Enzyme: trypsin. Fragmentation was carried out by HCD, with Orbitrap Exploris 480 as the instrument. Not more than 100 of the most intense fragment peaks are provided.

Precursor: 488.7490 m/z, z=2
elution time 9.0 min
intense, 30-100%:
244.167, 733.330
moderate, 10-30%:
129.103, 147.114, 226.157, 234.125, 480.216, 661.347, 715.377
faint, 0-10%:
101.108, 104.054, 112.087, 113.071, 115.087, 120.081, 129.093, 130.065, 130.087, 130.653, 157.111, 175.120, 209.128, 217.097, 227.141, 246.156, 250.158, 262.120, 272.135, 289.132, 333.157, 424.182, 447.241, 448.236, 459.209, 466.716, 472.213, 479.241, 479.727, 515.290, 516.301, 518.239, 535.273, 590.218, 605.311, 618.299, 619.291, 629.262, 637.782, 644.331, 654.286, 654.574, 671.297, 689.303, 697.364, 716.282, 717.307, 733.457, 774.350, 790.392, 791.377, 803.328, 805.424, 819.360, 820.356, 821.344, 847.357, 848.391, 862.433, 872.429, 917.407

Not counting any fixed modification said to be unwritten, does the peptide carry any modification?
The answer is no.

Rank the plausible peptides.
NFAERDPK, probability 99%

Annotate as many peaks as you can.
- 101.108: K immonium
- 112.087: R-17 immonium
- 120.081: F immonium
- 129.103: y1-18
- 130.087: y1-17
- 147.114: y1
- 226.157: y2-18
- 227.141: y2-17
- 234.125: a2
- 244.167: y2
- 262.120: b2
- 272.135: int(RD)
- 333.157: b3
- 515.290: y4
- 618.299: b5
- 644.331: y5
- 697.364: y6-18
- 715.377: y6
- 733.330: b6
- 862.433: y7

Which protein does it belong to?
Glyceraldehyde-3-phosphate dehydrogenase (gap, A0A4P6HN12, Solidesulfovibrio carbinolicus), residues 77 to 84.